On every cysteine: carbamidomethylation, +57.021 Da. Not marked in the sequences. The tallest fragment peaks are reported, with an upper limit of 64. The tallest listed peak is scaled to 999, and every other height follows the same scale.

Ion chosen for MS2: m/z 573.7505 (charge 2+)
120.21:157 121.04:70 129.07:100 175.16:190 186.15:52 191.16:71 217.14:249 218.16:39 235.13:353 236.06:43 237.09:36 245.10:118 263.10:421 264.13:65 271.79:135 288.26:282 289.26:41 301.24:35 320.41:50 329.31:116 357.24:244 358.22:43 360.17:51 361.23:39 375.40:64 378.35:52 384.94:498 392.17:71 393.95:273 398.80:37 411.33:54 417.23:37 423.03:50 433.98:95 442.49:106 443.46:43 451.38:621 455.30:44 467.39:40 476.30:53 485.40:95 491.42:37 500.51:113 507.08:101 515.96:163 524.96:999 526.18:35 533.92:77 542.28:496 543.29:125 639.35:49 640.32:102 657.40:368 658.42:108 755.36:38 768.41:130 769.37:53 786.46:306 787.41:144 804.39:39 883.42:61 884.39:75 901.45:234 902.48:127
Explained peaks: y1 175.16 | a2 235.13 | b2-H2O 245.10 | b2 263.10 | y5-H3PO4++ 271.79 | y2 288.26 | y6-H3PO4++ 329.31 | y3-H3PO4 357.24 | y3-H3PO4 iso1 358.22 | y6++ 378.35 | b3 392.17 | y7-H3PO4++ 393.95 | y8-H3PO4++ 451.38 | y3 455.30 | y4-H3PO4 485.40 | y8++ 500.51 | b4 507.08 | precursor-H3PO4++ 524.96 | y5-H3PO4 542.28 | y5-H3PO4 iso1 543.29 | y5 640.32 | y6-H3PO4 657.40 | y6-H3PO4 iso1 658.42 | y6 755.36 | y7-H3PO4 786.46 | y7-H3PO4 iso1 787.41 | y7 884.39 | y8-H3PO4 901.45 | y8-H3PO4 iso1 902.48
Best match: FDEDGKS(ph)IR
Chance of being right: 0.99
Could also be: none
Elemental formula: C45H72N13O20P | Monoisotopic mass: 1145.4754 Da | Error: +9.6 ppm | Explained intensity: 69% | From protein: Increased sodium tolerance protein 2 (IST2, P38250) | Measured neutral mass: 1145.486 Da | Order taken from the database: G5-K6

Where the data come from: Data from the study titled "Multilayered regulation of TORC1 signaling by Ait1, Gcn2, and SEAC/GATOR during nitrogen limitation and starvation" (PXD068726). Organism(s): Saccharomyces cerevisiae. Protease used: trypsin. The mass spectrometer used for acquisition was Orbitrap Fusion Lumos. Fragment m/z values are accurate only to about 0.5.